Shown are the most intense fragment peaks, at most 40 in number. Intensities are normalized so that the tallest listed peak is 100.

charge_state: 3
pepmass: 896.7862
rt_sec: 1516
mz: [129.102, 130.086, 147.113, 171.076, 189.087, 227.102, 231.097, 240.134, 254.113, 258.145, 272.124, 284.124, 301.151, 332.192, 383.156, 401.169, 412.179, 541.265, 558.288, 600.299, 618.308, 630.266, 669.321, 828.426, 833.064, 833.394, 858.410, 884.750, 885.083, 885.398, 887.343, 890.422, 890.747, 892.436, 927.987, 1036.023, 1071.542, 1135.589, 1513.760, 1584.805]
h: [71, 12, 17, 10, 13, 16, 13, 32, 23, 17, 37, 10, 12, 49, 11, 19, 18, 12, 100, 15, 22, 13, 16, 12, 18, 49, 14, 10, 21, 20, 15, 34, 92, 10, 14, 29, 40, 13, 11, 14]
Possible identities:
* STTEKASESLTGAGDRIAGAVQPEGQK (strong)
Mods: none; Monoisotopic mass: 2687.3362 Da; Matched intensity: 58%; Bonds covered: 8 of 26; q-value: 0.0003; Precursor neutral mass: 2687.337 Da
Matched peaks:
558.288 y5
129.102 y1-H2O
332.192 y3
1071.542 y22++
272.124 b3-H2O
1036.023 y21++
618.308 b6
401.169 b4-H2O
412.179 internal QPEG
147.113 y1
258.145 y2-NH3
669.321 y6-NH3
227.102 internal PE
600.299 b6-H2O
927.987 y19++
1135.589 y23++
231.097 internal TE
189.087 b2
130.086 y1-NH3
541.265 y5-NH3
171.076 b2-H2O
284.124 internal PEG

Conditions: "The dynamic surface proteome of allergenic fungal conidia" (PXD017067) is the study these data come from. The sample: organism: Alternaria alternata; material: resting conidia. Cleavage enzyme: trypsin. Measurements were performed with Q Exactive as the instrument.